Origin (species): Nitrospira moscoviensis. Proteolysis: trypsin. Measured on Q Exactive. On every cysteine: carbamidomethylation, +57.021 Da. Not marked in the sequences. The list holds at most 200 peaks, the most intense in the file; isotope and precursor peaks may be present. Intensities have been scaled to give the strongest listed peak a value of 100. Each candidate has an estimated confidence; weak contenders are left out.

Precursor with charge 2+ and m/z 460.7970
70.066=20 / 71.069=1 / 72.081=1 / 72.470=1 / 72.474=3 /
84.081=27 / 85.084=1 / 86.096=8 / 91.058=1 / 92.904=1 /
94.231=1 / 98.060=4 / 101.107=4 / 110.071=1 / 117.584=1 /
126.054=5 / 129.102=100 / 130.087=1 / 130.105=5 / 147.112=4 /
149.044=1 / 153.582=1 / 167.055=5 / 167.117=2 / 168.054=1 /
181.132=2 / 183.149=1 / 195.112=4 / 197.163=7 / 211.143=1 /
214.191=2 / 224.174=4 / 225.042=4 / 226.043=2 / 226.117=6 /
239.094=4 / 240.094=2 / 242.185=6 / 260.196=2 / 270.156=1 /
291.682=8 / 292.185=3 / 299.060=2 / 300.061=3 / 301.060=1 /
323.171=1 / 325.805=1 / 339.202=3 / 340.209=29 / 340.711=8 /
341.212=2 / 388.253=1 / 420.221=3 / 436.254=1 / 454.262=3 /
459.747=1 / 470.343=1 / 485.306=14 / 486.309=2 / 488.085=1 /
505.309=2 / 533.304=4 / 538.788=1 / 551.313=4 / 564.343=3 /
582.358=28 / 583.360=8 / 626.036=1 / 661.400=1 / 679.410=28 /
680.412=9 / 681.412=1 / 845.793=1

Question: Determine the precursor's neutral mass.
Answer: First m/z − 1.00728, then × 2: 919.579 Da.

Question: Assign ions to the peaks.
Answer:
  70.066 imm P
  71.069 imm P isotope
  84.081 imm K-NH3
  85.084 imm K-NH3 isotope
  86.096 imm L/I
  101.107 a1
  129.102 y1-H2O
  130.087 y1-NH3
  130.105 y1-H2O isotope
  147.112 y1
  167.117 internal-PP-CO
  183.149 internal-IP-CO
  195.112 internal-PP
  211.143 internal-IP
  214.191 a2
  224.174 b2-H2O
  226.117 internal-PQ
  242.185 b2
  260.196 y2
  291.682 y5++
  292.185 y5++ isotope
  323.171 internal-PPQ
  339.202 internal-PQL
  340.209 y6++
  340.711 y6++ isotope
  341.212 y6++ 2nd isotope
  388.253 y3
  420.221 internal-PPPQ
  436.254 internal-PPQL
  485.306 y4
  486.309 y4 isotope
  533.304 internal-PPPQL
  582.358 y5
  583.360 y5 isotope
  661.400 b6
  679.410 y6
  680.412 y6 isotope
  681.412 y6 2nd isotope

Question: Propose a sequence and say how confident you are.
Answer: KIPPPQLK
Assignment confidence: 99%
Competing matches: nothing close

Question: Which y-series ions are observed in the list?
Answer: y1, y2, y3, y4, y5 and y6.

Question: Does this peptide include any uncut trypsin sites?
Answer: 1; cleavage was missed after K1.